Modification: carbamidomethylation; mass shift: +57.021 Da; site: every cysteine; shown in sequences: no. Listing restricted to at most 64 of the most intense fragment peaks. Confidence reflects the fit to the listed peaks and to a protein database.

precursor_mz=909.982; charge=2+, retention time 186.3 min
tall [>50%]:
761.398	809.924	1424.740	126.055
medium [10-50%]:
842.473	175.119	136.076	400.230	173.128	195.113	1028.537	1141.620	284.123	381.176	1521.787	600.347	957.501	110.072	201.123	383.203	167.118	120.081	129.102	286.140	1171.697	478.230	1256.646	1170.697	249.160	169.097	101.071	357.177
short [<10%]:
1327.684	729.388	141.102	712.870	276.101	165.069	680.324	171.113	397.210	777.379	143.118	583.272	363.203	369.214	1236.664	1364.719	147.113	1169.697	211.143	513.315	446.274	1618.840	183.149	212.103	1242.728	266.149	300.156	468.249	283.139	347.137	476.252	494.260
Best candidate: TVPPPADLADLESLPQR
How sure: 99%
Formula: C80H131N21O27
Monoisotopic mass: 1817.9523 Da
Protein match: Threonine synthase (thrC, A0ABR4RD87)
Residues the ladder does not order: T1-V2, P15-Q16
Ions assigned:
ion	m/z
imm(Q)	101.071
internal PA-CO	141.102
internal PP-CO	167.118
internal PA	169.097
a2	173.128
y1	175.119
internal LP-CO	183.149
internal PP	195.113
b2	201.123
internal LP	211.143
internal PPA	266.149
internal PAD	284.123
internal ADL	300.156
internal PPPA	363.203
internal PPAD	381.176
y3-NH3	383.203
internal PADL	397.210
y3	400.230
internal PADLA	468.249
internal PPPAD	478.230
internal PPADL	494.260
y4	513.315
internal PADLAD	583.272
y5	600.347
y13^2	712.870
y6	729.388
y14^2	761.398
y15^2	809.924
y7	842.473
y8	957.501
y9	1028.537
y10	1141.620
y11	1256.646
y12	1327.684
y13	1424.740
y14	1521.787
y15	1618.840

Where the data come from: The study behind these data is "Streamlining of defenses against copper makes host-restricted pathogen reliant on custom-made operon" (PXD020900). This sample is of Bordetella bronchiseptica origin. The sample: material: cells; medium: Stainer-Scholte medium. Protease used: trypsin. Run on Q Exactive.